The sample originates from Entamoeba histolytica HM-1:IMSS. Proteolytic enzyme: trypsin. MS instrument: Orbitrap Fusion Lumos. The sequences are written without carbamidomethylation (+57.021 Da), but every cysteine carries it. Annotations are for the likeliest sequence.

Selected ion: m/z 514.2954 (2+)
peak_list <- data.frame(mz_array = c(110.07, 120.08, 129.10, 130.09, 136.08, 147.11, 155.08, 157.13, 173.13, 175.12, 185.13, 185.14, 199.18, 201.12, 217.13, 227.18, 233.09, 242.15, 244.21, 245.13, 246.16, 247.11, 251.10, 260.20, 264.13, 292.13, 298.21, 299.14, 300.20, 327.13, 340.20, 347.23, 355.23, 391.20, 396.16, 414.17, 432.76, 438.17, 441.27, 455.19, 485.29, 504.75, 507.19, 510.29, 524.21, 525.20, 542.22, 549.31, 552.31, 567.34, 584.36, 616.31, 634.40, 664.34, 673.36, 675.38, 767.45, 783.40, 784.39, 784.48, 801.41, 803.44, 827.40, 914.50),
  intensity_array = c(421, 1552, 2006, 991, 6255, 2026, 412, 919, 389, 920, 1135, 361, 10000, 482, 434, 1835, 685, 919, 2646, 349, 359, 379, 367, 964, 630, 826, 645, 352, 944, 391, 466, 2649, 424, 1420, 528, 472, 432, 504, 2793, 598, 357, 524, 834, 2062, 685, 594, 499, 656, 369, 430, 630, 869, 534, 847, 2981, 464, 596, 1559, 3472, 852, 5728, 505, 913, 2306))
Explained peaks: 147.11 -> y1 +K | 260.20 -> y2 +L | 347.23 -> y3 +S | 510.29 -> y4 +Y | 673.36 -> y5 +Y | 801.41 -> y6 +Q | 914.50 -> y7 +I | 227.18 -> b2 +II | 355.23 -> b3 +Q | 129.10 -> y1-H2O | 130.09 -> y1-NH3 | 783.40 -> y6-H2O | 784.39 -> y6-NH3 | 199.18 -> a2 | 173.13 -> internal SL-CO | 201.12 -> internal SL | 233.09 -> internal YS-H2O | 242.15 -> internal IQ | 251.10 -> internal YS | 264.13 -> internal QY-CO | 292.13 -> internal QY | 299.14 -> internal YY-CO | 327.13 -> internal YY | 396.16 -> internal YYS-H2O | 414.17 -> internal YYS | 455.19 -> internal QYY | 542.22 -> internal QYYS | 136.08 -> imm. Y
Likeliest peptide: IIQYYSLK
Reliability: 99%
Mass error: +1.2 ppm
Intensity explained: 65%
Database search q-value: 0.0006
Source protein: Glycosyltransferase, putative (EHI_085980, C4M353)
Organism: Entamoeba histolytica
Precursor neutral mass: 1026.576 Da
Stretches of unproven order: none